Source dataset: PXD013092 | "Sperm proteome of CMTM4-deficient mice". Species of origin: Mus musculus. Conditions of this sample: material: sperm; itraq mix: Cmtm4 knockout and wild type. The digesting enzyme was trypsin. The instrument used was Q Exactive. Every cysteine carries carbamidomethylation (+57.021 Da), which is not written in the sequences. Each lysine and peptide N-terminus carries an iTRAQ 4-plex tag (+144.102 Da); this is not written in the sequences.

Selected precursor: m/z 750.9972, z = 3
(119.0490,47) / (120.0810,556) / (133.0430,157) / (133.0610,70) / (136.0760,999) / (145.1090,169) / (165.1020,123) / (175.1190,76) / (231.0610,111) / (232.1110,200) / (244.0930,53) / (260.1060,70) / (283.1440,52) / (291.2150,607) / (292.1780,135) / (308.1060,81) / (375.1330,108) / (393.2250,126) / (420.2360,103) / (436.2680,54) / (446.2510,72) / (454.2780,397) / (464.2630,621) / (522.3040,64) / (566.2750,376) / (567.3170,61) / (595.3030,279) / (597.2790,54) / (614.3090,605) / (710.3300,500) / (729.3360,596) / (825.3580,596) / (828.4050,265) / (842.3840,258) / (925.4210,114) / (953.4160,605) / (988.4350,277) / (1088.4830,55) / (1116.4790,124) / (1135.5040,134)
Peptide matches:
1. FTAMDDQYFCVDCYK, probability 99%
Modifications: only the fixed ones
Molecular formula: C94[13C]6H143N21[15N]2O30S3
Calculated monoisotopic mass: 2249.9675 Da
Mass error: +1.0 ppm
Share of listed intensity explained: 88%
Residues whose order the peaks leave open: none
Assigned peaks:
(119.0490,47) none / (120.0810,556) imm F / (133.0430,157) imm C(cam) / (133.0610,70) none / (136.0760,999) imm Y / (145.1090,169) whole tag / (165.1020,123) none / (175.1190,76) none / (231.0610,111) int DD / (232.1110,200) int CV-28 / (244.0930,53) int DQ / (260.1060,70) int CV / (283.1440,52) none / (291.2150,607) y1 / (292.1780,135) b1 / (308.1060,81) int FC / (375.1330,108) int CVD / (393.2250,126) b2 / (420.2360,103) none / (436.2680,54) a3 / (446.2510,72) b3-18 / (454.2780,397) y2 / (464.2630,621) b3 / (522.3040,64) none / (566.2750,376) none / (567.3170,61) none / (595.3030,279) b4 / (597.2790,54) y3-17 / (614.3090,605) y3 / (710.3300,500) b5 / (729.3360,596) y4 / (825.3580,596) b6 / (828.4050,265) y5 / (842.3840,258) none / (925.4210,114) a7 / (953.4160,605) b7 / (988.4350,277) y6 / (1088.4830,55) a8 / (1116.4790,124) b8 / (1135.5040,134) y7